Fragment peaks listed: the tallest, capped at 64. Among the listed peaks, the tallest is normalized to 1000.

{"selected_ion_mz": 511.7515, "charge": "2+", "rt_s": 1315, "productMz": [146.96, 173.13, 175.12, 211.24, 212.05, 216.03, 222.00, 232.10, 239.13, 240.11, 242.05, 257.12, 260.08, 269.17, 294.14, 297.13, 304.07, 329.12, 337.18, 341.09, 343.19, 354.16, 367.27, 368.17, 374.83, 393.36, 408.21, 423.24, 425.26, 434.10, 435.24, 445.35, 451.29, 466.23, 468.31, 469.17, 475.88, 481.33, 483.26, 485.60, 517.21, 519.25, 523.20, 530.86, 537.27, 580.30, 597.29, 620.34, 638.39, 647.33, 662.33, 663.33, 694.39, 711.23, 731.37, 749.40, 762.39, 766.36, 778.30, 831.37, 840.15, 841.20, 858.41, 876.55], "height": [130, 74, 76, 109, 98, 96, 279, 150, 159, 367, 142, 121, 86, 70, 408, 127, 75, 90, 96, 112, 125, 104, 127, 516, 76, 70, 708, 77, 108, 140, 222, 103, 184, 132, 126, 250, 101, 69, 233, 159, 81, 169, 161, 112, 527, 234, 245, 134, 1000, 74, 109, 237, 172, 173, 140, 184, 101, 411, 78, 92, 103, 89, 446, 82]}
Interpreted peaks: y1 at 146.96; b2-H2O at 239.13; b2-NH3 at 240.11; b2 at 257.12; y4(2+) at 269.17; y2 at 294.14; b3-NH3 at 368.17; y6-H2O(2+) at 374.83; y3 at 408.21; b4-H2O at 468.31; b4-NH3 at 469.17; y4-H2O at 519.25; y4 at 537.27; b5-H2O at 597.29; y5 at 638.39; b6-H2O at 711.23; y6 at 766.36; b7-H2O at 858.41
Candidate peptides:
#1 QQQTENFK: almost certain
Chemical formula: C43H67N13O16
Monoisotopic mass: 1021.4829 Da
Precursor error: +5.4 ppm
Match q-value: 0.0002
Residues whose order the peaks leave open: none

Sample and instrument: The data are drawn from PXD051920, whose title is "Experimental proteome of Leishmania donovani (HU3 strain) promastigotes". Sample: Leishmania donovani. Experimental condition: strain: HU3; material: promastigote cells; time: mid-logarithmic growth phase; medium: RPMI with 10% fetal bovine serum and hemin. Digest: trypsin. Spectrometer: LTQ Orbitrap Velos. Fragment masses are of low resolution, good to about 0.5 m/z.